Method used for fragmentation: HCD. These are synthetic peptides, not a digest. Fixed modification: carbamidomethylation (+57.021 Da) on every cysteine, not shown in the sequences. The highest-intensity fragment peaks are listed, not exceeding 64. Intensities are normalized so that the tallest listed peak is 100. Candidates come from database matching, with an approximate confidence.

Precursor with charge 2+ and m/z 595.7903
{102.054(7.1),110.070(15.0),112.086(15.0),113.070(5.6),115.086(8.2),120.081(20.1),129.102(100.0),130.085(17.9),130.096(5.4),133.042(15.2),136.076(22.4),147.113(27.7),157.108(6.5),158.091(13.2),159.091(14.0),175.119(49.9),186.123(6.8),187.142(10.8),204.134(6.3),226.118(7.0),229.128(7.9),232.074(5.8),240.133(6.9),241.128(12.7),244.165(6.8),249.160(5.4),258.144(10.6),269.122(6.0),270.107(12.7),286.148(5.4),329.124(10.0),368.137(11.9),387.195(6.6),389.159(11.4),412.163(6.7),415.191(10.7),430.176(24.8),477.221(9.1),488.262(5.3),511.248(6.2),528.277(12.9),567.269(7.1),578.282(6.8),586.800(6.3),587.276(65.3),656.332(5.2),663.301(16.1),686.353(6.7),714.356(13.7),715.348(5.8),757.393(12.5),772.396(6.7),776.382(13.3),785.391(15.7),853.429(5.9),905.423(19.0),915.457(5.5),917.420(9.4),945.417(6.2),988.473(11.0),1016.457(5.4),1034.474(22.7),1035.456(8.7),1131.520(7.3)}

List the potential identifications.
REELWACAR (99%)

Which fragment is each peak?
y1 175.12, y4 477.22, y5 663.30, y6 776.38, y7 905.42, y8 1034.47, b2 286.15, b3 415.19, b4 528.28, b5 714.36, b6 785.39, b7 945.42, b8 1016.46, y1-H2O 157.11, y1-NH3 158.09, y2-NH3 229.13, y3-NH3 389.16, b2-NH3 269.12, b4-NH3 511.25, a3 387.20, a6 757.39, a7 917.42, precursor-NH3^2 587.28, imm E 102.05, imm R-NH3 112.09, imm C(cam) 133.04, imm W 159.09

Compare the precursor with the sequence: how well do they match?
The theoretical m/z is 595.7904, which gives an error of -0.2 ppm.

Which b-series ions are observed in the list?
b2, b3, b4, b5, b6, b7 and b8.

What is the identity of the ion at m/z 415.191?
That's b3 at m/z 415.191, in other words the first 3 residues (REE), charge 1+.

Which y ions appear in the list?
y1, y4, y5, y6, y7 and y8.